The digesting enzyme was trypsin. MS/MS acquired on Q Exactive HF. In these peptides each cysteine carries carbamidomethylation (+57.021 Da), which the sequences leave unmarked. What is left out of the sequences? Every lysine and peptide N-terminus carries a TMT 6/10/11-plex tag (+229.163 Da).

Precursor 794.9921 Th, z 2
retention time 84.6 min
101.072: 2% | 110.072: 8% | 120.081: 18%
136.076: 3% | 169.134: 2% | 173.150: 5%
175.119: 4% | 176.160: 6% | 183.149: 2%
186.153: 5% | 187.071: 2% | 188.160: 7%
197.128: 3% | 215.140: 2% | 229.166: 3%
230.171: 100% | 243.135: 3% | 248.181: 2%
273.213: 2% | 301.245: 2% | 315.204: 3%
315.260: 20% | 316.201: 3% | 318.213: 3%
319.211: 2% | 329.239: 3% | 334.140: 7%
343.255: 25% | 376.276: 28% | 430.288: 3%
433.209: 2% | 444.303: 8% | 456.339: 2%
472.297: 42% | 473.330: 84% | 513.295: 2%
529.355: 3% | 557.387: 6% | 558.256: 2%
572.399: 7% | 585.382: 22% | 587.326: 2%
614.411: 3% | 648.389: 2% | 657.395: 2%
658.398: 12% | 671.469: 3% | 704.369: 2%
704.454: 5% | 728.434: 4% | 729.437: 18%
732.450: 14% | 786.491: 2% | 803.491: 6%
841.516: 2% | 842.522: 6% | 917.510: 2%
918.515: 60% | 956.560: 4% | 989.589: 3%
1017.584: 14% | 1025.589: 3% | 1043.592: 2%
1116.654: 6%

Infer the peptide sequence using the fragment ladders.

The precursor's neutral mass is 1587.970 Da, given m/z 794.9921 and charge 2+.

y series from the C-terminal end, starting value H2O + H+ (19.018):
y1 376.276: +357.258 = K(+229.16)
y2 473.330: +97.054 = P
y3 572.399: +99.069 = V
y4 671.469: +99.070 = V
y5 786.491: +115.022 = D
Spacing between the final y ion and MH+: 802.49 = a gap that this step does not resolve

The b ions, taken from the N-terminus, build up from a proton (1.007):
b1 343.255: +342.248 = L/I with the terminal +229.16
b2 472.297: +129.042 = E
b3 585.382: +113.085 = L/I
b4 732.450: +147.068 = F
b5 803.491: +71.041 = A
b6 918.515: +115.024 = D
b7 1017.584: +99.069 = V
b8 1116.654: +99.070 = V
From the last b ion to the whole peptide (MH+, less water): 454.31 = possibly K(+229.16) + P (order not shown)

Result: IELFADVVPK, 1587.964 Da (calculated). Note that the steps do not separate L from I.

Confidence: high, 99%
Peaks accounted for: [(120.081, "immonium F"), (169.134, "VP-CO internal"), (187.071, "AD internal"), (197.128, "VP internal"), (215.140, "EL-CO internal"), (230.171, "intact tag"), (243.135, "EL internal"), (315.260, "a1"), (334.140, "FAD internal"), (343.255, "b1"), (376.276, "y1"), (433.209, "FADV internal"), (444.303, "a2"), (472.297, "b2"), (473.330, "y2"), (557.387, "a3"), (572.399, "y3"), (585.382, "b3"), (671.469, "y4"), (704.454, "a4"), (732.450, "b4"), (786.491, "y5"), (803.491, "b5"), (918.515, "b6"), (989.589, "a7"), (1017.584, "b7"), (1116.654, "b8")]